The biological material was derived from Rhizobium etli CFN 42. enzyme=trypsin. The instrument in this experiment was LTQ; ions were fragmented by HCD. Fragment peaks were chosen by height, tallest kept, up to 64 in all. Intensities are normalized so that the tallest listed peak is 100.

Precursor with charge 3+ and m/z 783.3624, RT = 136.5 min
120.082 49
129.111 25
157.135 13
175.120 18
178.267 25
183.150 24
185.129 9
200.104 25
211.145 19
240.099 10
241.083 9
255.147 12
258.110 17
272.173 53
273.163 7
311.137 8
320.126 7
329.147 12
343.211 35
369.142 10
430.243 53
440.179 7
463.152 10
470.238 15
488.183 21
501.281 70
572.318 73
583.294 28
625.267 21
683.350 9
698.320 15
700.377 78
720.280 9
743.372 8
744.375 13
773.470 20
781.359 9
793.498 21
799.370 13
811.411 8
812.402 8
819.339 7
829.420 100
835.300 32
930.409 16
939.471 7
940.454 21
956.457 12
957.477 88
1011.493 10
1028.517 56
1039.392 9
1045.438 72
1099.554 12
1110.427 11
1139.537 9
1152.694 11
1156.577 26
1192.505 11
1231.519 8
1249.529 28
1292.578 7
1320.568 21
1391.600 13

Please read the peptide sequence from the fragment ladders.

The precursor is at m/z 783.3624, its charge is 3+, and its neutral mass is 2347.065 Da.

The y series is read from the C-terminus and starts from water plus a proton (19.018):
y1 175.120: +156.102 = R
y2 272.173: +97.053 = P
y3 343.211: +71.038 = A
y4 430.243: +87.032 = S
y5 501.281: +71.038 = A
y6 572.318: +71.037 = A
y7 700.377: +128.059 = Q
y8 829.420: +129.043 = E
y9 957.477: +128.057 = Q
y10 1028.517: +71.040 = A
y11 1099.554: +71.037 = A
y12 1156.577: +57.023 = G
From the last y ion to the intact peptide (MH+): 1191.50 = a gap, not read here

The b ladder begins at 1.007 (a proton) and is read from the N-terminus:
b2 211.145: +210.138 = a gap that could be L/I + P
b(n) 583.294: +372.149 = a gap consistent with W + W
b(n) 698.320: +115.026 = D
b(n) 799.370: +101.050 = T
b(n) 930.409: +131.039 = M
b(n) 1045.438: +115.029 = D
b(n) 1192.505: +147.067 = F
b(n) 1249.529: +57.024 = G
b(n) 1320.568: +71.039 = A
b(n) 1391.600: +71.032 = A

These singly charged ions give only part of the sequence: [210.138 Da][372.149 Da]DTMDFGAAQEQAASAPR.

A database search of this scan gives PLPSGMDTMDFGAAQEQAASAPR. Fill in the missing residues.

PL weighs 210.137, for the gap of 210.138.
PSGM weighs 372.147, for the gap of 372.149.
Total: 2347.057 Da calculated, 2347.065 Da from the precursor.

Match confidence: very strong
Fragment annotation:
| m/z | ion |
|---|---|
| 120.08 | imm. F |
| 175.12 | y(1) |
| 183.15 | a(2) |
| 200.10 | int AQ |
| 211.15 | b(2) |
| 240.10 | int QE-18 |
| 255.15 | y(2)-17 |
| 258.11 | int QE |
| 272.17 | y(2) |
| 311.14 | int AQE-18 |
| 320.13 | int DFG |
| 329.15 | int AQE |
| 343.21 | y(3) |
| 430.24 | y(4) |
| 463.15 | int DTMD |
| 470.24 | y(9)-18(2+) |
| 488.18 | int PSGMD |
| 501.28 | y(5) |
| 572.32 | y(6) |
| 583.29 | b(6) |
| 683.35 | y(7)-17 |
| 698.32 | b(7) |
| 700.38 | y(7) |
| 781.36 | b(8)-18 |
| 799.37 | b(8) |
| 811.41 | y(8)-18 |
| 829.42 | y(8) |
| 930.41 | b(9) |
| 939.47 | y(9)-18 |
| 940.45 | y(9)-17 |
| 957.48 | y(9) |
| 1011.49 | y(10)-17 |
| 1028.52 | y(10) |
| 1045.44 | b(10) |
| 1099.55 | y(11) |
| 1156.58 | y(12) |
| 1192.51 | b(11) |
| 1231.52 | b(12)-18 |
| 1249.53 | b(12) |
| 1292.58 | a(13) |
| 1320.57 | b(13) |
| 1391.60 | b(14) |